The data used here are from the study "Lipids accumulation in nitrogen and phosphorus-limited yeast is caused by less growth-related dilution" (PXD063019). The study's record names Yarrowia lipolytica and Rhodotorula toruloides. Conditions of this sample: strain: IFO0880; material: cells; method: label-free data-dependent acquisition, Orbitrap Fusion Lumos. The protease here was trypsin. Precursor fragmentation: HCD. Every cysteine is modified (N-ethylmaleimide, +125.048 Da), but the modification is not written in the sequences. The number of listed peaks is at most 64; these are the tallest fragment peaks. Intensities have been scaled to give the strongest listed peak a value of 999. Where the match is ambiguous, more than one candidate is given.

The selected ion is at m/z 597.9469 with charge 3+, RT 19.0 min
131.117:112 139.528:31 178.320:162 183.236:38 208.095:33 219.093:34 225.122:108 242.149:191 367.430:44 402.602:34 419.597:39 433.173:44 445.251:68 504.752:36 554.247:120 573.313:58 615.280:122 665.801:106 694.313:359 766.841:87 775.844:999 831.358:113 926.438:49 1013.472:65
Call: LQYGTSESSEHQAAQR
Posterior probability: 0.99
Modifications: none; Calculated mass: 1790.8184 Da; Mass error: +0.3 ppm; Intensity explained: 76%; Bond coverage: 8 of 15; Measured neutral mass: 1790.819 Da; Order not shown by the fragments: L1-Q2, S6-E7, S9-H11, A13-R16
Peaks accounted for: 225.12 = b(2)-NH3; 242.15 = b(2); 445.25 = y(4); 573.31 = y(5); 615.28 = y(11) 2+; 665.80 = y(12) 2+; 694.31 = y(13) 2+; 766.84 = y(14)-H2O 2+; 775.84 = y(14) 2+; 831.36 = y(15)-NH3 2+; 926.44 = y(8); 1013.47 = y(9)